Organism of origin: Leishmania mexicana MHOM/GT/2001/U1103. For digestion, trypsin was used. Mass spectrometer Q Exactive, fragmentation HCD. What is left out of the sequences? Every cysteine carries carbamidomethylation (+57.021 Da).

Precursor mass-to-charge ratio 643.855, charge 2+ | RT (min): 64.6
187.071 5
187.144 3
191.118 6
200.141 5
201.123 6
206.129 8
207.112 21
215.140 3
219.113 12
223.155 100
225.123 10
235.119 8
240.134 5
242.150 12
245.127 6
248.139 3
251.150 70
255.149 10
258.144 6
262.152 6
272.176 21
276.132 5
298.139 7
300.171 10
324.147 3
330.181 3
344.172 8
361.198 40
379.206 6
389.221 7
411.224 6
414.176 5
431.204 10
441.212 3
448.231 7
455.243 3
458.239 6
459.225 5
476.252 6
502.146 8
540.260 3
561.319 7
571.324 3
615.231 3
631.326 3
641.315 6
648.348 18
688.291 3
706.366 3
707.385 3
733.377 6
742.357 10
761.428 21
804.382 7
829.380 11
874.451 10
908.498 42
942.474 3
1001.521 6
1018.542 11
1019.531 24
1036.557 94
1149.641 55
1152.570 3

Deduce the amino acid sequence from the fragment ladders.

The precursor m/z of 643.855 at charge 2+ translates to a neutral mass of 1285.695 Da.

y series, reading in from the C-terminus, initial value water plus a proton (19.018):
y2 262.152: +243.134 = tentatively D + K, or R + S, order unknown
y3 448.231: +186.079 = W
y4 561.319: +113.088 = L/I
y5 648.348: +87.029 = S
y6 761.428: +113.080 = L/I
y7 908.498: +147.070 = F
y8 1036.557: +128.059 = Q
y9 1149.641: +113.084 = L/I
Remainder from the last y ion to MH+: 137.06 = H

b series, read from the N-terminus, starting from a proton (1.007):
b2 251.150: +250.143 = tentatively H + L/I, order unknown
b3 379.206: +128.056 = Q

That gives HLQFLSLW<gap 243.134>; these steps do not settle the rest. Leu and Ile weigh the same, so both are written L.

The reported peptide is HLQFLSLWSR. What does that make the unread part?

243.134 = SR (calculated 243.133)
The whole peptide comes to 1285.693 Da, against 1285.695 measured.

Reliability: high
Ions assigned: y(2) at 262.152; y(3) at 448.231; y(4) at 561.319; y(5) at 648.348; y(6) at 761.428; y(7) at 908.498; y(8) at 1036.557; y(9) at 1149.641; b(2) at 251.150; b(3) at 379.206; y(2)-NH3 at 245.127; y(3)-NH3 at 431.204; y(5)-NH3 at 631.326; y(8)-H2O at 1018.542; y(8)-NH3 at 1019.531; b(3)-H2O at 361.198; a(2) at 223.155; int(LS) at 201.123; int(LQ) at 242.150; int(QF-CO) at 248.139; int(LW-CO) at 272.176; int(QF) at 276.132; int(LW) at 300.171; int(LQF) at 389.221; int(QFLS) at 476.252